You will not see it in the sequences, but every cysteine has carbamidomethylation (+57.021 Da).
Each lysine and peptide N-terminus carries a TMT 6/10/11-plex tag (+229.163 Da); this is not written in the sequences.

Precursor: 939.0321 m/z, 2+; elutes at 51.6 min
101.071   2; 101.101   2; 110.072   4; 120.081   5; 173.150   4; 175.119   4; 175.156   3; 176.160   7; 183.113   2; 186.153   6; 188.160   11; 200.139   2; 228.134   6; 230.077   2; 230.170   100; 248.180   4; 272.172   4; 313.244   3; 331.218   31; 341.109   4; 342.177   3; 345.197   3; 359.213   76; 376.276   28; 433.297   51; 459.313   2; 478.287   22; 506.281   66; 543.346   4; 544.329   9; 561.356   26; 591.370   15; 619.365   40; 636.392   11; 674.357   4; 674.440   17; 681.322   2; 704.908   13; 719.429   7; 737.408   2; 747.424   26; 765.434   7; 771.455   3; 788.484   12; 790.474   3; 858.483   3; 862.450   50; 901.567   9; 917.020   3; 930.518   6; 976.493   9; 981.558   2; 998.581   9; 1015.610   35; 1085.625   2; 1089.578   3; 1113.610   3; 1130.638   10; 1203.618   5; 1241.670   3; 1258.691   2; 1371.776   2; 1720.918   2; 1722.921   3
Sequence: EFLQN(deam)NLNLQGK, secure, 99%
Mods: deamidation on N5
Formula: C78[13C]8H139N19[15N]2O25
Theoretical neutral mass: 1876.0460 Da
Mass error: +1.9 ppm
Intensity explained: 86%
Bond coverage: 11 of 11
Protein: Ryanodine receptor 1 (Ryr1, E9PZQ0)
Organism: Mus musculus
Measured neutral mass: 1876.050 Da
Peaks accounted for:
101.071   2 [immonium Q]; 101.101   2 [?]; 110.072   4 [?]; 120.081   5 [immonium F]; 173.150   4 [?]; 175.119   4 [?]; 175.156   3 [?]; 176.160   7 [?]; 183.113   2 [?]; 186.153   6 [?]; 188.160   11 [?]; 200.139   2 [int NL-CO]; 228.134   6 [int NL]; 230.077   2 [int N(deam)N]; 230.170   100 [cleaved tag]; 248.180   4 [?]; 272.172   4 [?]; 313.244   3 [?]; 331.218   31 [a1]; 341.109   4 [?]; 342.177   3 [int NLN]; 345.197   3 [?]; 359.213   76 [b1]; 376.276   28 [y1]; 433.297   51 [y2]; 459.313   2 [?]; 478.287   22 [a2]; 506.281   66 [b2]; 543.346   4 [y3-H2O]; 544.329   9 [y3-NH3]; 561.356   26 [y3]; 591.370   15 [a3]; 619.365   40 [b3]; 636.392   11 [?]; 674.357   4 [?]; 674.440   17 [y4]; 681.322   2 [?]; 704.908   13 [?]; 719.429   7 [a4]; 737.408   2 [?]; 747.424   26 [b4]; 765.434   7 [?]; 771.455   3 [y5-NH3]; 788.484   12 [y5]; 790.474   3 [?]; 858.483   3 [?]; 862.450   50 [b5]; 901.567   9 [y6]; 917.020   3 [?]; 930.518   6 [p-NH3^2]; 976.493   9 [b6]; 981.558   2 [?]; 998.581   9 [y7-NH3]; 1015.610   35 [y7]; 1085.625   2 [?]; 1089.578   3 [b7]; 1113.610   3 [y8-NH3]; 1130.638   10 [y8]; 1203.618   5 [b8]; 1241.670   3 [y9-NH3]; 1258.691   2 [y9]; 1371.776   2 [y10]; 1720.918   2 [?]; 1722.921   3 [?]

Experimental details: Sample from Mus musculus. Experimental condition: strain: C57BL/6 background; material: tibialis anterior muscle; health: mixed: healthy and Duchenne muscular dystrophy models; time: 16 weeks of age; multiplexed genotypes: wild type, mdx, mdx52 (3 mice each); fraction: IEF fraction 21. Protease: trypsin. MS instrument: Q Exactive | fragmentation: HCD.